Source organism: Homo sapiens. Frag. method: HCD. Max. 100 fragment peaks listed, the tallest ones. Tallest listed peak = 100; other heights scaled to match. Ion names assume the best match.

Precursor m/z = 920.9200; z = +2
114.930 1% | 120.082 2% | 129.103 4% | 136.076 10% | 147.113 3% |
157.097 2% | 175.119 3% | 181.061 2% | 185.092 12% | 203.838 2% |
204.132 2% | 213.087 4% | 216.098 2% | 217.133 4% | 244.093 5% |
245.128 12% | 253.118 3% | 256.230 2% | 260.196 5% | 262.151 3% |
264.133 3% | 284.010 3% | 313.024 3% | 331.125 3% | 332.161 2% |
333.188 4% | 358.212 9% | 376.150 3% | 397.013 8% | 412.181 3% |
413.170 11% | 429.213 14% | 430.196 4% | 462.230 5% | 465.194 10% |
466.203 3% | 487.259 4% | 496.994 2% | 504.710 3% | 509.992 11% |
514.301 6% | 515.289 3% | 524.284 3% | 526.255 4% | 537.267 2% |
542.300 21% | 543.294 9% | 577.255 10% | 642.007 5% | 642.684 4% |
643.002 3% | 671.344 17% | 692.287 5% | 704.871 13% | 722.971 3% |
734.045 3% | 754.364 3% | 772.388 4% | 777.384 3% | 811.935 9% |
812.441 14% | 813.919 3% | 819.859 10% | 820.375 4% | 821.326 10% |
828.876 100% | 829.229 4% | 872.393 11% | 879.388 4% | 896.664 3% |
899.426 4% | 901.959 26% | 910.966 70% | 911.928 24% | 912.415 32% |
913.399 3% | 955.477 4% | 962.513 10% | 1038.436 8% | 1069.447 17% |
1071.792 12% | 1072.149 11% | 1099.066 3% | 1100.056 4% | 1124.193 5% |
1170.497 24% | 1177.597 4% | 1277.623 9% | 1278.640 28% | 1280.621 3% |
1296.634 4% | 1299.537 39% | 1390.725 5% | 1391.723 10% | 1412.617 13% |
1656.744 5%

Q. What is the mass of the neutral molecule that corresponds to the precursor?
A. The expression (m/z − 1.00728) × 2 evaluates to 1839.825 Da.

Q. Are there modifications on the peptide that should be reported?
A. None to report.

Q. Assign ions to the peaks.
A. y1 +R 175.119 | y2 +S 262.151 | y3 +A 333.188 | y4 +E 462.230 | y5 +D 577.255 | y6 +D 692.287 | y7 +E 821.326 | y9 +FT 1069.447 | y10 +T 1170.497 | y11 +E 1299.537 | y12 +I 1412.617 | y14 +PF 1656.744 | y14++ 828.876 | y15++ +S 872.393 | b2 +PS 185.092 | b4 +PF 429.213 | b5 +I 542.300 | b6 +E 671.344 | b7 +T 772.388 | y2-NH3 245.128 | y14-H2O++ 819.859 | b3-H2O 264.133 | b5-H2O 524.284 | a2 157.097 | a5 514.301 | prec-NH3++ 912.415 | SPF internal 332.161 | PFI internal 358.212 | PFIE internal 487.259 | Imm-F 120.082

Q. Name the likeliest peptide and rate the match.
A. PSPFIETFTEDDEASR
Confidence in the match: 0.99

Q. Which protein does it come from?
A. Glutamate--cysteine ligase catalytic subunit (GCLC, P48506), residues 214 to 229.